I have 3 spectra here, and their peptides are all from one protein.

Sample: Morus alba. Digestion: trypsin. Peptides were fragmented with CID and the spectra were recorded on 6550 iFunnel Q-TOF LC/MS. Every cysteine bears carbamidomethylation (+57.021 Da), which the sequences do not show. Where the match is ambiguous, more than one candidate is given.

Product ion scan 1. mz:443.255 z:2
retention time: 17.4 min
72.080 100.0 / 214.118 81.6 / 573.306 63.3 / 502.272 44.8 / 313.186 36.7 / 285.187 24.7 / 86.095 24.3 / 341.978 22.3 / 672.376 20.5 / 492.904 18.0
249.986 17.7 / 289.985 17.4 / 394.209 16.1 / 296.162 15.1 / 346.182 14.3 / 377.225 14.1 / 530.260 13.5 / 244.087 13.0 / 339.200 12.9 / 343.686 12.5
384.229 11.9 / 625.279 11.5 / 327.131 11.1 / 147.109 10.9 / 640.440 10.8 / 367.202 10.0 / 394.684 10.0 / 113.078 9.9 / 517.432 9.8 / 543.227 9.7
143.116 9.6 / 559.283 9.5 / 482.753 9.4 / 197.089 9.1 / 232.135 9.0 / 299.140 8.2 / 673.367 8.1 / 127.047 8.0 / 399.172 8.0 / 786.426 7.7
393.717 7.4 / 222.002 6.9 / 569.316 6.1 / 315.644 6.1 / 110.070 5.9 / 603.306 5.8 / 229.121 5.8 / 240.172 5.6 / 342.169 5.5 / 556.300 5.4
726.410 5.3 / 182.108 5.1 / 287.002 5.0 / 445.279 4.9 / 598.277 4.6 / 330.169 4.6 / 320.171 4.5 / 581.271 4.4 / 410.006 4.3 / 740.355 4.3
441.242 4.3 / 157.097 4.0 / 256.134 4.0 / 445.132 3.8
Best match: VNVAGVNGR
Confidence: 90%
Marked peaks:
72.080 100.0 "Imm-V" / 214.118 81.6 "b2" / 573.306 63.3 "y6" / 502.272 44.8 "y5" / 313.186 36.7 "b3" / 285.187 24.7 "a3" / 86.095 24.3 "none" / 341.978 22.3 "none" / 672.376 20.5 "y7" / 492.904 18.0 "none"
249.986 17.7 "none" / 289.985 17.4 "none" / 394.209 16.1 "none" / 296.162 15.1 "b3-NH3" / 346.182 14.3 "y3" / 377.225 14.1 "none" / 530.260 13.5 "none" / 244.087 13.0 "none" / 339.200 12.9 "none" / 343.686 12.5 "none"
384.229 11.9 "b4" / 625.279 11.5 "none" / 327.131 11.1 "none" / 147.109 10.9 "none" / 640.440 10.8 "none" / 367.202 10.0 "b4-NH3" / 394.684 10.0 "none" / 113.078 9.9 "none" / 517.432 9.8 "none" / 543.227 9.7 "none"
143.116 9.6 "none" / 559.283 9.5 "none" / 482.753 9.4 "none" / 197.089 9.1 "b2-NH3" / 232.135 9.0 "none" / 299.140 8.2 "none" / 673.367 8.1 "none" / 127.047 8.0 "none" / 399.172 8.0 "none" / 786.426 7.7 "y8"
393.717 7.4 "y8^2" / 222.002 6.9 "none" / 569.316 6.1 "none" / 315.644 6.1 "none" / 110.070 5.9 "none" / 603.306 5.8 "none" / 229.121 5.8 "none" / 240.172 5.6 "none" / 342.169 5.5 "none" / 556.300 5.4 "none"
726.410 5.3 "none" / 182.108 5.1 "none" / 287.002 5.0 "none" / 445.279 4.9 "none" / 598.277 4.6 "none" / 330.169 4.6 "none" / 320.171 4.5 "none" / 581.271 4.4 "none" / 410.006 4.3 "none" / 740.355 4.3 "none"
441.242 4.3 "b5" / 157.097 4.0 "internal GV" / 256.134 4.0 "none" / 445.132 3.8 "none"

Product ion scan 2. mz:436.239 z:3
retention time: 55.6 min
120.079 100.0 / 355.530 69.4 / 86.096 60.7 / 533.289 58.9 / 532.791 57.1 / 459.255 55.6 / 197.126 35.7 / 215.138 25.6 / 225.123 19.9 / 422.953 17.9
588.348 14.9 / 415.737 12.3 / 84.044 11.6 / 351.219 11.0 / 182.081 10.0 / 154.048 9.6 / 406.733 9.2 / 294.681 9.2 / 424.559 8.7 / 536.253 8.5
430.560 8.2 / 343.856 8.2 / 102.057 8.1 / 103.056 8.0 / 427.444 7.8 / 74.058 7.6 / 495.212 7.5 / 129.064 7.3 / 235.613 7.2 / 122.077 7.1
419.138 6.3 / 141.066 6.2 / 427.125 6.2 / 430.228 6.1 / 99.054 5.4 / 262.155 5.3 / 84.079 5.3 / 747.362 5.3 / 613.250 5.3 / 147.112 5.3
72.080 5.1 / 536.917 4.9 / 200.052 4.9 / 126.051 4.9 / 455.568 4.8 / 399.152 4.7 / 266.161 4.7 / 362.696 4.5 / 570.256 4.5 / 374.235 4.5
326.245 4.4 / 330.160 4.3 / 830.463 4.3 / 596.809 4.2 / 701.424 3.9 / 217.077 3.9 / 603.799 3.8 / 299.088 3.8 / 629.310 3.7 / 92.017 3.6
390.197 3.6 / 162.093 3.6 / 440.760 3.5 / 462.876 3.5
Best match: ELFSEIGDLKR
Confidence: 99%
Marked peaks:
120.079 100.0 "Imm-F" / 355.530 69.4 "y9^3" / 86.096 60.7 "Imm-L/I" / 533.289 58.9 "y9^2 13C" / 532.791 57.1 "y9^2" / 459.255 55.6 "y8^2" / 197.126 35.7 "none" / 215.138 25.6 "a2" / 225.123 19.9 "b2-H2O" / 422.953 17.9 "none"
588.348 14.9 "y5" / 415.737 12.3 "y7^2" / 84.044 11.6 "Imm-E-H2O" / 351.219 11.0 "y6^2" / 182.081 10.0 "none" / 154.048 9.6 "none" / 406.733 9.2 "y7-H2O^2" / 294.681 9.2 "y5^2" / 424.559 8.7 "none" / 536.253 8.5 "none"
430.560 8.2 "parent-NH3^3" / 343.856 8.2 "none" / 102.057 8.1 "a1" / 103.056 8.0 "none" / 427.444 7.8 "none" / 74.058 7.6 "none" / 495.212 7.5 "none" / 129.064 7.3 "none" / 235.613 7.2 "none" / 122.077 7.1 "none"
419.138 6.3 "none" / 141.066 6.2 "none" / 427.125 6.2 "none" / 430.228 6.1 "parent-H2O^3" / 99.054 5.4 "none" / 262.155 5.3 "none" / 84.079 5.3 "Imm-K-NH3" / 747.362 5.3 "none" / 613.250 5.3 "none" / 147.112 5.3 "none"
72.080 5.1 "none" / 536.917 4.9 "none" / 200.052 4.9 "none" / 126.051 4.9 "none" / 455.568 4.8 "none" / 399.152 4.7 "none" / 266.161 4.7 "y4^2" / 362.696 4.5 "none" / 570.256 4.5 "none" / 374.235 4.5 "none"
326.245 4.4 "none" / 330.160 4.3 "none" / 830.463 4.3 "y7" / 596.809 4.2 "none" / 701.424 3.9 "y6" / 217.077 3.9 "none" / 603.799 3.8 "none" / 299.088 3.8 "none" / 629.310 3.7 "none" / 92.017 3.6 "none"
390.197 3.6 "b3" / 162.093 3.6 "none" / 440.760 3.5 "none" / 462.876 3.5 "none"

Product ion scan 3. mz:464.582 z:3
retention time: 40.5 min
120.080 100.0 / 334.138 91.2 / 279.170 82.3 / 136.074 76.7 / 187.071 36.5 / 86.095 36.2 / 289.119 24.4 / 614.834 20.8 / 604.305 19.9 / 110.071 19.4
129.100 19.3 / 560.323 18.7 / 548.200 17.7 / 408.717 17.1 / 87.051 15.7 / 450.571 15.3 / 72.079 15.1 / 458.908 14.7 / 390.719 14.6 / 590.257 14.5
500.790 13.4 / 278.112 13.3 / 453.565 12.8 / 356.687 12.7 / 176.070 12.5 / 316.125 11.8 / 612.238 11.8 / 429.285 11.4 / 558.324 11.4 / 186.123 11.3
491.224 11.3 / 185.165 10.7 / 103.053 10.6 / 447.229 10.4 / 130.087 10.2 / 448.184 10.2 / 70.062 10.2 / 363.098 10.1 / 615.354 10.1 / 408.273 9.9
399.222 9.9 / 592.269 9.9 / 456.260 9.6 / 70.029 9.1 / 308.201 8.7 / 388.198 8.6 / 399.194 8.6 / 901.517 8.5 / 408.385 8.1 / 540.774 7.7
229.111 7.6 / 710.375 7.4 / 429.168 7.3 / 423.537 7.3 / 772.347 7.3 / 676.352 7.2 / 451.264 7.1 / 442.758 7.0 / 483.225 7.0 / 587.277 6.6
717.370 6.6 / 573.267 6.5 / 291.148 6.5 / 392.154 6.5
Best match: YNNVLLDGKPMK
Confidence: 99%
Marked peaks:
120.080 100.0 "none" / 334.138 91.2 "none" / 279.170 82.3 "none" / 136.074 76.7 "Imm-Y" / 187.071 36.5 "none" / 86.095 36.2 "Imm-L/I" / 289.119 24.4 "none" / 614.834 20.8 "y11^2" / 604.305 19.9 "b5" / 110.071 19.4 "none"
129.100 19.3 "none" / 560.323 18.7 "y5" / 548.200 17.7 "none" / 408.717 17.1 "none" / 87.051 15.7 "none" / 450.571 15.3 "none" / 72.079 15.1 "Imm-V" / 458.908 14.7 "parent-NH3^3" / 390.719 14.6 "none" / 590.257 14.5 "none"
500.790 13.4 "y9^2" / 278.112 13.3 "b2" / 453.565 12.8 "none" / 356.687 12.7 "none" / 176.070 12.5 "none" / 316.125 11.8 "none" / 612.238 11.8 "none" / 429.285 11.4 "none" / 558.324 11.4 "none" / 186.123 11.3 "none"
491.224 11.3 "b4" / 185.165 10.7 "none" / 103.053 10.6 "none" / 447.229 10.4 "none" / 130.087 10.2 "y1-NH3" / 448.184 10.2 "none" / 70.062 10.2 "Imm-P" / 363.098 10.1 "none" / 615.354 10.1 "none" / 408.273 9.9 "none"
399.222 9.9 "internal LLDG" / 592.269 9.9 "none" / 456.260 9.6 "none" / 70.029 9.1 "none" / 308.201 8.7 "none" / 388.198 8.6 "none" / 399.194 8.6 "none" / 901.517 8.5 "y8" / 408.385 8.1 "none" / 540.774 7.7 "none"
229.111 7.6 "none" / 710.375 7.4 "none" / 429.168 7.3 "none" / 423.537 7.3 "none" / 772.347 7.3 "none" / 676.352 7.2 "none" / 451.264 7.1 "y8^2" / 442.758 7.0 "y8-NH3^2" / 483.225 7.0 "none" / 587.277 6.6 "b5-NH3"
717.370 6.6 "none" / 573.267 6.5 "none" / 291.148 6.5 "none" / 392.154 6.5 "b3"

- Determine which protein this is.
  RNA and export factor-binding protein 2 (L484_027188, W9S960, Morus notabilis).

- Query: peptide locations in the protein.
  ELFSEIGDLKR (120-130), YNNVLLDGKPMK (162-173), VNVAGVNGR (189-197).

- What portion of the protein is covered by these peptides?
  The coverage comes to 32 of 299 residues, or 11%.